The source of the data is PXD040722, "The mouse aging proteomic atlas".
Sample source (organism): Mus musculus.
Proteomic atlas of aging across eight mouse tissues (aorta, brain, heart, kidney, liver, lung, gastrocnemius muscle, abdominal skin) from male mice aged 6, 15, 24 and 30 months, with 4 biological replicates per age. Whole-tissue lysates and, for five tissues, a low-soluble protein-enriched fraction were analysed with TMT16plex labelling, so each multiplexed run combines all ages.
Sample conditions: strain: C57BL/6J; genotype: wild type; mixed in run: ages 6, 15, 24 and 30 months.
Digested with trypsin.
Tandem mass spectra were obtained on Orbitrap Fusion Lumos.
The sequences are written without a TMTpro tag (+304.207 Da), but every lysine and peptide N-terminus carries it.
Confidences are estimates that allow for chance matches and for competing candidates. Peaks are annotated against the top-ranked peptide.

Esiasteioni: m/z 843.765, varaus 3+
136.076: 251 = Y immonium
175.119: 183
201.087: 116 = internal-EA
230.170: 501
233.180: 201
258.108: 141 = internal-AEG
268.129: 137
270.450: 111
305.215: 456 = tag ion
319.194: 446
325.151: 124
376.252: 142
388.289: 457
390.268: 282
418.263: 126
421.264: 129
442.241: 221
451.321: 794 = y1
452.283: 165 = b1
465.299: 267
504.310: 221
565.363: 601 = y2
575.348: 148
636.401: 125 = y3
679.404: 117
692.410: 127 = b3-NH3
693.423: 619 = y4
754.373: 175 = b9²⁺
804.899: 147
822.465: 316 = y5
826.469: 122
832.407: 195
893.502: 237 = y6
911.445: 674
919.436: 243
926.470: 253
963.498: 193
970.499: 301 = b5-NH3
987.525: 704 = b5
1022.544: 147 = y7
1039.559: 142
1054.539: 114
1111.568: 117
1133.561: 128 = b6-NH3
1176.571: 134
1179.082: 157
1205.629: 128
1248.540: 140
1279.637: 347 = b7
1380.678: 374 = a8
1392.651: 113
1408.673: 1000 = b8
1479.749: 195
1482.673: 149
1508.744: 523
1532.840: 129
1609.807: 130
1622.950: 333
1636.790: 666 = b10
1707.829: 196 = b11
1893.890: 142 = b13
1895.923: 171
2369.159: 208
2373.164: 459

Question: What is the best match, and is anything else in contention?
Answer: FTRYDYEEVEAEGANK
Reliability: confident, 99%

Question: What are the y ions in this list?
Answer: y1, y2, y3, y4, y5, y6 and y7.

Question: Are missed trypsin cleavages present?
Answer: 1 altogether: after R3.

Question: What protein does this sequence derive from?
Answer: Phosphoglucomutase-1 (Pgm1, Q9D0F9), residues 425 to 440.